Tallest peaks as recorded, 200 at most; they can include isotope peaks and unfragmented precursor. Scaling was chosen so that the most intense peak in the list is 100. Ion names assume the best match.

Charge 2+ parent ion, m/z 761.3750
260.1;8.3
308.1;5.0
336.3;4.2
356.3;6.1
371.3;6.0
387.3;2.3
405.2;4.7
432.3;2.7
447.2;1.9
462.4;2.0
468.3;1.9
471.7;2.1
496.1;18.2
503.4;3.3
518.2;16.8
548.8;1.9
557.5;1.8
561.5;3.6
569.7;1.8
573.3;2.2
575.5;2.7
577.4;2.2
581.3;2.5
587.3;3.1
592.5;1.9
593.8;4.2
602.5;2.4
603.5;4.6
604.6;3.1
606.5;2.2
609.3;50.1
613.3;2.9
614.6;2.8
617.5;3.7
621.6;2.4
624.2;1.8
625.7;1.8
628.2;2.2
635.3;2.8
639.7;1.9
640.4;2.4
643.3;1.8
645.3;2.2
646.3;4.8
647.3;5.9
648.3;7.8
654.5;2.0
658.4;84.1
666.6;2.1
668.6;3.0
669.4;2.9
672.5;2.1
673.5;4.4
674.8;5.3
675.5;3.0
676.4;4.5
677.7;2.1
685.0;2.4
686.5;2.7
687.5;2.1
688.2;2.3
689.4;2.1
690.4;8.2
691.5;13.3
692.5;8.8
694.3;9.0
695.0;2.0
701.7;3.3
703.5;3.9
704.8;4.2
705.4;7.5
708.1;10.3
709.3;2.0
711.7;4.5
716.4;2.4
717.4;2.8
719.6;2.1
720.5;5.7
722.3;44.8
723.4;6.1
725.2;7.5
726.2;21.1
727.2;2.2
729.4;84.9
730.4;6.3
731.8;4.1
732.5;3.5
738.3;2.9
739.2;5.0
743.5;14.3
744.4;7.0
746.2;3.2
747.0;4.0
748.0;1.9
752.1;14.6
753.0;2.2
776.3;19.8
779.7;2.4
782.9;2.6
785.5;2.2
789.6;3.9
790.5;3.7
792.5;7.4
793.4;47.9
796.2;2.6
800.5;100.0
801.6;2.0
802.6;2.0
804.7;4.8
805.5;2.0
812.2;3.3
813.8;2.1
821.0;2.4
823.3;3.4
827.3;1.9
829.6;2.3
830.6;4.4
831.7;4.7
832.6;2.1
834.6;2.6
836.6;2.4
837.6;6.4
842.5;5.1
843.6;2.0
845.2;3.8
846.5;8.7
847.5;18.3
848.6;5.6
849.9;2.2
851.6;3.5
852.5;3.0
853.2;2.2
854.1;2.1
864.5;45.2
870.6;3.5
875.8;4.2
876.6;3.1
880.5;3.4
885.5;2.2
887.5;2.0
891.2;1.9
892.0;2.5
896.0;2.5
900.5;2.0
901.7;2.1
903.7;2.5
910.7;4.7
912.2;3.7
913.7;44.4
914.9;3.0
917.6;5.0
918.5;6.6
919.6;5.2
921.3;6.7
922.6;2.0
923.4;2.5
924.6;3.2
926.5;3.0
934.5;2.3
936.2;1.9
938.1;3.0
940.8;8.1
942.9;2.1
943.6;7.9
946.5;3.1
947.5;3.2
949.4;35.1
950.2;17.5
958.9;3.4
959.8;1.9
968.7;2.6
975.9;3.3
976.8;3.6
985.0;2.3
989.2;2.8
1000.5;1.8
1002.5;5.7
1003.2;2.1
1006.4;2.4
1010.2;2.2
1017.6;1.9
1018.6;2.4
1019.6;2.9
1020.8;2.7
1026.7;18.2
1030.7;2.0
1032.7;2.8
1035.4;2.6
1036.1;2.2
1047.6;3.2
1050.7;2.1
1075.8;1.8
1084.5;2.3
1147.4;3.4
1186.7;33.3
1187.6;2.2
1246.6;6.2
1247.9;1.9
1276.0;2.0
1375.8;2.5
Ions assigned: 336.3 is b2 | 432.3 is y4 | 496.1 is b3 | 581.3 is a4 | 609.3 is b4 | 640.4 is y6-H2O | 658.4 is y6 | 694.3 is a5 | 722.3 is b5 | 723.4 is b5 isotope | 729.4 is y7 | 730.4 is y7 isotope | 793.4 is b6 | 800.5 is y8 | 801.6 is y8 isotope | 846.5 is b7-H2O | 847.5 is b7-NH3 | 848.6 is b7-NH3 isotope | 864.5 is b7 | 913.7 is y9 | 1026.7 is y10 | 1186.7 is y11 | 1187.6 is y11 isotope | 1246.6 is b11
Assignment: (+57.02)-FMC(+57.02)LIAAPEGVEK
ID confidence: leaning
Precursor neutral mass: 1520.735 Da

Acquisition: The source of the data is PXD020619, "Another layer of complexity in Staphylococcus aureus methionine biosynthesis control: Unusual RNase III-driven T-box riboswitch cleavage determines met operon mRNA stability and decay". Taxonomy: Staphylococcus aureus subsp. aureus str. Newman. The digesting enzyme was trypsin. Peptides were fragmented with CID. Low-resolution MS/MS; allow 0.5 m/z on fragment masses.